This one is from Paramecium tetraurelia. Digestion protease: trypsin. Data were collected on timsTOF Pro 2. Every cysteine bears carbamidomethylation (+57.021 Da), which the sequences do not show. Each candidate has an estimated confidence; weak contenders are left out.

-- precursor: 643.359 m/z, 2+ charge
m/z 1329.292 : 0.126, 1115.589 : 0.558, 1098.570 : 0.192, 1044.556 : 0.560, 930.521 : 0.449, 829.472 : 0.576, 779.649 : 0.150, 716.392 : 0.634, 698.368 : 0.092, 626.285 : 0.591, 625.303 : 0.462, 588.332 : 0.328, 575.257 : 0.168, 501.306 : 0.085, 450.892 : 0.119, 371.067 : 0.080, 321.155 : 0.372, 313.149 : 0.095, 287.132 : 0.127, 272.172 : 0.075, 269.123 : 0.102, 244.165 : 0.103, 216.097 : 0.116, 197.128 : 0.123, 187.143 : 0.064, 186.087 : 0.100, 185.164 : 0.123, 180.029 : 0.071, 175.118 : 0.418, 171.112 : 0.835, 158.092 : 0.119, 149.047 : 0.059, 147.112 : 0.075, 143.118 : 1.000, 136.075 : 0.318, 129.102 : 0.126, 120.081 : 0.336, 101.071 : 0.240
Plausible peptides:
1. AVANTLQSSLGPK - 99%
Molecular formula: C55H96N16O19
Monoisotopic mass: 1284.7038 Da
Bonds covered: 9 of 12
Measured neutral mass: 1284.703 Da
Order taken from the database: A1-V2, S9-G11
Marked peaks:
imm Q 101.07
y_1-H2O 129.10
a_2 143.12
y_1 147.11
internal AN-CO 158.09
b_2 171.11
internal AN 186.09
internal NT 216.10
y_2 244.17
internal ANT-H2O 269.12
internal ANT 287.13
y_5 501.31
y_6 588.33
y_7 716.39
y_8 829.47
y_9 930.52
y_10 1044.56
y_11-NH3 1098.57
y_11 1115.59